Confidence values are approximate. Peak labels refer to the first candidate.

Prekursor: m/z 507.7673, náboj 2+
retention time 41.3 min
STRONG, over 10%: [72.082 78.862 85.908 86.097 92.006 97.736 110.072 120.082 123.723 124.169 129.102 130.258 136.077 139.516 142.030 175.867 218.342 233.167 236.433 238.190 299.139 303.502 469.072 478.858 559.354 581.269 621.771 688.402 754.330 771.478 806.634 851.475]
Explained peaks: y5 = 559.354 | y6 = 688.402 | y7 = 851.475 | a2 = 299.139 | immonium L/I = 86.097 | immonium Y = 136.077
Call: YYELISAR, 0.90
PTMs: none
Elemental formula: C47H71N11O14
Calculated monoisotopic mass: 1013.5182 Da
Error: +1.8 ppm
Intensity explained: 37%
Backbone bonds with an ion: 3 of 7
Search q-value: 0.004
Precursor neutral mass: 1013.520 Da
Order not fixed by the main ion series: L4-R8

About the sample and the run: Sample: Drosophila melanogaster. The study examines how synthetic foldamers that mimic double-stranded DNA affect the chromatin-bound proteome, with a focus on interference with the origin recognition complex. Drosophila cells were grown with 10 µM foldamer or without foldamer for 48 h, then separated into subcellular fractions for proteomic comparison. Recorded for this sample: material: cultured cells; medium: Schneider's Drosophila medium; time: 48 h. The enzyme used for digestion was trypsin. The peptide ions were fragmented by HCD; the mass spectrometer was Q Exactive HF.